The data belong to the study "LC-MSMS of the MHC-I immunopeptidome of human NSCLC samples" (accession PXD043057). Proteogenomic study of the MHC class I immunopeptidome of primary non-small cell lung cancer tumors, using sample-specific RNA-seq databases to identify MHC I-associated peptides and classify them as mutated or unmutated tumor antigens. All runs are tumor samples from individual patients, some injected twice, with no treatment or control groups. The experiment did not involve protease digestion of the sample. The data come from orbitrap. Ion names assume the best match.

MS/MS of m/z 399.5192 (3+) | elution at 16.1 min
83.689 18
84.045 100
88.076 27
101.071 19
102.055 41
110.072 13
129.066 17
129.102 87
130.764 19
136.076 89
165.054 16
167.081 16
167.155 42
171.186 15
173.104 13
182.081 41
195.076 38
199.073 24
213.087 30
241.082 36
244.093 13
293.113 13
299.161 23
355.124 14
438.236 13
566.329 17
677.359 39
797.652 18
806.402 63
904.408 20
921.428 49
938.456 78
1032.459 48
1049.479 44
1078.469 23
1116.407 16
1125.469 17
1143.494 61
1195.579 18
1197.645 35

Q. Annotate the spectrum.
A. {"84.045": "immonium E-H2O", "136.076": "immonium Y", "938.456": "y_7", "806.402": "y_6-H2O", "921.428": "y_7-NH3", "1049.479": "y_8-H2O", "182.081": "y_1", "102.055": "a_1", "677.359": "y_5-H2O", "241.082": "b_2-H2O", "101.071": "immonium Q", "566.329": "y_4", "355.124": "b_3-H2O", "438.236": "y_3", "293.113": "y_2-NH3", "244.093": "EN internal"}

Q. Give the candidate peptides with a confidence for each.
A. EENEEKKQY (prob. 99%)

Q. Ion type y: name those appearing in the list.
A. y1, y3, y4 and y7.

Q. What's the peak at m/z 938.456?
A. The ion at m/z 938.456 is y_7, corresponding to the last 7 residues (NEEKKQY), charge 1+.